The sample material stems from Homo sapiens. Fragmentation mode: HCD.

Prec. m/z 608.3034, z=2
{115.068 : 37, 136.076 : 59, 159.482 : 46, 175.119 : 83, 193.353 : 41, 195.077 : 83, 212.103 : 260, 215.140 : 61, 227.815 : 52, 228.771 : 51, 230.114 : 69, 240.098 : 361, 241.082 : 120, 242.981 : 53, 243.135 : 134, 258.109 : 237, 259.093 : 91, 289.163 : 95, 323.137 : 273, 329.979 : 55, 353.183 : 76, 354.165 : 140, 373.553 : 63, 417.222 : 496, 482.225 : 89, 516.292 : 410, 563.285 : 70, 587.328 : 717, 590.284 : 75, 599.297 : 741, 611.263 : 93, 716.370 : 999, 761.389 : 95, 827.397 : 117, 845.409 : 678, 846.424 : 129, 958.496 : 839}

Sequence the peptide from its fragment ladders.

Neutral precursor mass: 1214.592 Da, from m/z 608.3034 at charge 2+.

Reading from the C-terminal end, the y series starts at water plus a proton (19.018):
y1 175.119: +156.101 = R
y2 289.163: +114.044 = N
y3 417.222: +128.059 = Q
y4 516.292: +99.070 = V
y5 587.328: +71.036 = A
y6 716.370: +129.042 = E
y7 845.409: +129.039 = E
y8 958.496: +113.087 = L/I
Gap from the last y ion to MH+: 257.10 = maybe A + W, or E + Q; order not shown

That gives <257.10>LEEAVQNR; these steps do not settle the rest. Any L could be I.

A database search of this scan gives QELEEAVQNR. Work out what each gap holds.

257.10 Da is QE, whose residues add up to 257.101.
Calculated mass 1214.589 Da; observed 1214.592 Da.

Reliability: 99%
Matched peaks: [(716.37, "y6"), (958.50, "y8"), (599.30, "precursor-H2O++"), (587.33, "y5"), (845.41, "y7"), (417.22, "y3"), (516.29, "y4"), (240.10, "b2-H2O"), (258.11, "b2"), (354.17, "b3-NH3"), (243.14, "EL internal"), (241.08, "b2-NH3"), (827.40, "y7-H2O"), (289.16, "y2"), (611.26, "b5-H2O"), (259.09, "EE internal"), (482.23, "b4-H2O"), (175.12, "y1"), (353.18, "b3-H2O"), (230.11, "a2"), (215.14, "EL-CO internal")]